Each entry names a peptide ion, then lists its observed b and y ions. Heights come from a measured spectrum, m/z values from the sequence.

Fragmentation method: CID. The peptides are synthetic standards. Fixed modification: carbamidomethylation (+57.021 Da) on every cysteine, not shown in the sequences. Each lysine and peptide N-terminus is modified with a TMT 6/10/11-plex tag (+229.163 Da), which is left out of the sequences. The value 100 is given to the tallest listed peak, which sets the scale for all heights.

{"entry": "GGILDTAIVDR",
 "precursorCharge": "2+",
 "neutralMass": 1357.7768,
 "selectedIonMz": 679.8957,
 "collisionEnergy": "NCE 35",
 "mz_values": [287.192,290.146,344.213,389.214,457.297,502.298,570.381,573.336,674.383,685.408,786.456,789.410,857.493,902.494,970.577,1015.578,1069.646,1072.600,1184.672],
 "intensity_values": [6,2,15,4,34,4,33,7,100,95,12,14,41,22,36,4,13,7,90],
 "ann": ["b1","y2","b2","y3","b3","y4","b4","y5","y6","b5","b6","y7","b7","y8","b8","y9","b9","y10","b10"]}

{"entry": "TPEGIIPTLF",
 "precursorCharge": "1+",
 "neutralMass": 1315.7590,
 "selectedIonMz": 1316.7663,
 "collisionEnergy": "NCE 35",
 "mz_values": [477.271,557.313,590.355,614.335,727.419,840.503,937.556,986.556,1038.603,1151.687],
 "intensity_values": [3,12,1,21,67,100,3,22,14,37],
 "ann": ["y4","b3","y5","b4","b5","b6","b7","y9","b8","b9"]}

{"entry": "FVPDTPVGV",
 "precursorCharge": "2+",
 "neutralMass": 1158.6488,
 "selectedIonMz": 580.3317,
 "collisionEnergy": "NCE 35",
 "mz_values": [175.108,371.229,377.239,472.277,476.307,573.360,684.356,688.387,783.425,789.434,985.556,1042.577],
 "intensity_values": [3,75,3,8,41,3,31,8,1,100,18,8],
 "ann": ["y2","y4","b1","y5","b2","b3","y7","b4","y8","b5","b7","b8"]}

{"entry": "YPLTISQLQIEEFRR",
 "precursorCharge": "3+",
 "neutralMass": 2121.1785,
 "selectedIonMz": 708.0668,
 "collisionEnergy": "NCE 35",
 "mz_values": [239.648,304.169,393.234,425.233,478.288,489.262,490.286,545.804,603.370,607.331,609.833,653.349,736.374,760.415,817.502,849.458,865.483,904.534,974.541,977.516,1032.593,1145.677,1273.735,1386.819,1515.862,1644.905],
 "intensity_values": [4,5,21,2,5,2,2,5,10,4,2,3,4,4,16,3,100,5,38,2,8,4,3,1,4,2],
 "ann": ["y3^2","y4^2","b1","y6^2","y3","y7^2","b2","y8^2","b3","y4","y9^2","y10^2","y5","y12^2","b5","y6","y14^2","b6","b14^2","y7","b7","b8","b9","b10","b11","b12"]}

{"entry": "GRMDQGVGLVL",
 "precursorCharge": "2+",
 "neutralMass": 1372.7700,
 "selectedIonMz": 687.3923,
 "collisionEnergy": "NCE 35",
 "mz_values": [231.170,344.254,401.276,409.213,437.724,443.293,487.258,500.344,515.769,557.366,572.311,574.333,621.845,689.360,800.451,817.419,874.440,973.509,1030.530,1143.614],
 "intensity_values": [3,14,3,3,13,5,11,2,40,8,90,33,100,2,2,3,2,8,6,13],
 "ann": ["y2","y3","y4","b5^2","b6^2","b2","b7^2","y5","b8^2","y6","b9^2","b3","b10^2","b4","y8","b5","b6","b7","b8","b9"]}